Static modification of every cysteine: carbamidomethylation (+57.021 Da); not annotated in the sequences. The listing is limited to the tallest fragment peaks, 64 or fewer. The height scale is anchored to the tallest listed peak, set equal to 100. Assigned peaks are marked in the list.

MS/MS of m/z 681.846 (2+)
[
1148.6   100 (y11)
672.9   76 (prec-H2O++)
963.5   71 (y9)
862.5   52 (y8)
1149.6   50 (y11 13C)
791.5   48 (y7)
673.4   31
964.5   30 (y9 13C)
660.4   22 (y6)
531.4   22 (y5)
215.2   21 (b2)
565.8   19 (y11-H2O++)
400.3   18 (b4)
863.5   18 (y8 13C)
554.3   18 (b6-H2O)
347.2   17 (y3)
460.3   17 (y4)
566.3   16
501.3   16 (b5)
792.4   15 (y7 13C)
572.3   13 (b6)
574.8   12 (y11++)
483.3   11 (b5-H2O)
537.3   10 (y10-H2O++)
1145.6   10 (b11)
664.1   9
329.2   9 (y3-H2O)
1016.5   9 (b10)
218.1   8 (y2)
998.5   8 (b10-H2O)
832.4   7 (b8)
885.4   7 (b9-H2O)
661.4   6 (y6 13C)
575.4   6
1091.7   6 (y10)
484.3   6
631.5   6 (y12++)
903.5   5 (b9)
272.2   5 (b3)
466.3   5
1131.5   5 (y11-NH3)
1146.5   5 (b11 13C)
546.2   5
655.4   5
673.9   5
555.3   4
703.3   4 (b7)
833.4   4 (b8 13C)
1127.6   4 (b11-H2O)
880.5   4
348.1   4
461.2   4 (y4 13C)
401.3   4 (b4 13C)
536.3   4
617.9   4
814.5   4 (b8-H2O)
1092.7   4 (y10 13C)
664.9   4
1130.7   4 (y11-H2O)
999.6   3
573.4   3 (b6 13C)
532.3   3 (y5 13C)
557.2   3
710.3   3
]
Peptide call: TLGQTAMEALEAK
P(correct): 0.99
Elemental formula: C57H99N15O21S
Monoisotopic mass: 1361.6861 Da
Share of listed intensity explained: 87%
Backbone bonds with an ion: 11 of 12
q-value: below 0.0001
Protein match: Uncharacterized protein (AB1Y20_003908, A0AB34J558)
Protein positions: 694-706
Organism: Prymnesium parvum
Order taken from the database: A12-K13

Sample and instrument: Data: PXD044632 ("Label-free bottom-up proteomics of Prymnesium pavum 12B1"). Source species: Prymnesium parvum. Conditions of this sample: strain: 12B1; material: lyophilized cell pellet; extract: tryptic peptides (urea/SDS lysate). Cleavage enzyme: trypsin. Acquisition: CID on Orbitrap Fusion. Expect fragment mass errors of up to 0.5 m/z.